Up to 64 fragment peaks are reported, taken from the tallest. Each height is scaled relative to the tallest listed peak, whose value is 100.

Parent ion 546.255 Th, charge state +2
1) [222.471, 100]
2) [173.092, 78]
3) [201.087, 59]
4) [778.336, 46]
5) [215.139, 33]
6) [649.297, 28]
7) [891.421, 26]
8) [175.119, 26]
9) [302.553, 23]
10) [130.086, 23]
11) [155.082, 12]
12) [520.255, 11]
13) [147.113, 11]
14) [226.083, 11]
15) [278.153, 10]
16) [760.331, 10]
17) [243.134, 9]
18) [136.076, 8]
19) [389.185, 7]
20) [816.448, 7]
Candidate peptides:
* AELEENQMK 0.99
PTMs: none; Elemental formula: C44H74N12O18S; Calculated monoisotopic mass: 1090.4965 Da; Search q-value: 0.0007; Protein match: ABC transporter F family member 1 (KK1_026303, A0A151SAD0); Residues the ladder does not order: A1-E2, N6-Q7
Fragment matches: 130.09 y1-NH3, 147.11 y1, 173.09 a2, 201.09 b2, 215.14 int EL-CO, 243.13 int EL, 278.15 y2, 389.19 y3-NH3, 520.26 y4, 649.30 y5, 760.33 y6-H2O, 778.34 y6, 891.42 y7

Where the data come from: The biological material was derived from Cajanus cajan. Leaf protein extraction, FASP digestion with trypsin, C18 stage-tip cleanup, LC-MS/MS on Q Exactive HF. Proteins were digested with trypsin. Recorded on Q Exactive HF.